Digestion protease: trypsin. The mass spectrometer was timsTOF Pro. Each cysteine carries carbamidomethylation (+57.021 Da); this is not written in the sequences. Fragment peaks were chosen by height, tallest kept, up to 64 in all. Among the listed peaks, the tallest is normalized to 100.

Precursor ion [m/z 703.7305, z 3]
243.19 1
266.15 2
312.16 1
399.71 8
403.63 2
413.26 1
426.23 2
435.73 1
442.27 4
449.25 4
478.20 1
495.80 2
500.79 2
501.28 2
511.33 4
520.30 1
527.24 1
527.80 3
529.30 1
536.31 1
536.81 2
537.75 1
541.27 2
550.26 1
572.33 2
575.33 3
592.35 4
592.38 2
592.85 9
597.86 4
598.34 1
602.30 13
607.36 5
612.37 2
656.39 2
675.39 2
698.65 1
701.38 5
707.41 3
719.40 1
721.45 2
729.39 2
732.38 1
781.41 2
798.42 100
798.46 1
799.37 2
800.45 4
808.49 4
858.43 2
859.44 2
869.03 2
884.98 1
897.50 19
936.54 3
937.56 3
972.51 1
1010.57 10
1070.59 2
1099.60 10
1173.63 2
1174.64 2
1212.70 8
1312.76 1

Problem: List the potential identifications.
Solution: LKTPAPLSQYIVPVCLPGR (confidence 0.99)

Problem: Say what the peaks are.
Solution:
* 442.27 = y4
* 602.30 = y5
* 701.38 = y6
* 798.42 = y7
* 399.71 = y7(2+)
* 897.50 = y8
* 449.25 = y8(2+)
* 1010.57 = y9
* 1173.63 = y10
* 511.33 = b5
* 721.45 = b7
* 808.49 = b8
* 936.54 = b9
* 1099.60 = b10
* 1212.70 = b11
* 656.39 = b12(2+)
* 312.16 = y3-NH3
* 781.41 = y7-NH3
* 597.86 = b11-H2O(2+)
* 598.34 = b11-NH3(2+)
* 266.15 = int PAP
* 426.23 = int PLSQ
* 1174.64 = y10+i

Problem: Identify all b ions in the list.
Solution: b5, b7, b8, b9, b10, b11 and b12.

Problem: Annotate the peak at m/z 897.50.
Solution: m/z 897.50 is labelled y8, which refers to the last 8 residues (VPVCLPGR), charge 1+.

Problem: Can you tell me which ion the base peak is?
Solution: m/z 798.42 is labelled y7, which refers to the last 7 residues (PVCLPGR), charge 1+.

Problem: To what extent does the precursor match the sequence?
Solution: A theoretical m/z of 703.7345 puts the error at -5.7 ppm.